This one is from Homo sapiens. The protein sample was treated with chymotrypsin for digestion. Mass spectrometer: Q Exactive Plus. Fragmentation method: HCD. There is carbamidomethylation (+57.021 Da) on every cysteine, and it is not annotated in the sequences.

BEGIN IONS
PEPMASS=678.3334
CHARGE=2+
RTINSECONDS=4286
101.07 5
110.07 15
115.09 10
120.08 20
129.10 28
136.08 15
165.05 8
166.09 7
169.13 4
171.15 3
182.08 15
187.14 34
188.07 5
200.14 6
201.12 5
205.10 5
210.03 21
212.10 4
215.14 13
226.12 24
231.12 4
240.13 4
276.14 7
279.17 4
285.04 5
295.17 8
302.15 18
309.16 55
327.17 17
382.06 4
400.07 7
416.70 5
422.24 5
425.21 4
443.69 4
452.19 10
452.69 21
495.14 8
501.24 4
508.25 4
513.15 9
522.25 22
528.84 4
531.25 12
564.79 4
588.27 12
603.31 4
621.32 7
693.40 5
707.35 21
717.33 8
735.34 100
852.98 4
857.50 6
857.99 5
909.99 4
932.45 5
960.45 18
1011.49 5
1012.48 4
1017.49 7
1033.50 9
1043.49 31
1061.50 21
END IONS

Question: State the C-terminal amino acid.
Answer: That is tyrosine (Y).

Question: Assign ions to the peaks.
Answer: Q immonium (101.07) | F immonium (120.08) | Y immonium (136.08) | y1 (182.08) | y2 (295.17) | int. PQT-H2O (309.16) | int. PQT (327.17) | b8²⁺ (416.70) | b5 (501.24) | b10-H2O²⁺ (522.25) | b10²⁺ (531.25) | b6 (588.27) | y5-H2O (603.31) | y5 (621.32) | a7 (707.35) | b7-H2O (717.33) | b7 (735.34) | a9 (932.45) | b9 (960.45) | a10 (1033.50) | b10-H2O (1043.49) | b10 (1061.50)

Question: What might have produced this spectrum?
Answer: DRGTASFPQTIY (near certain)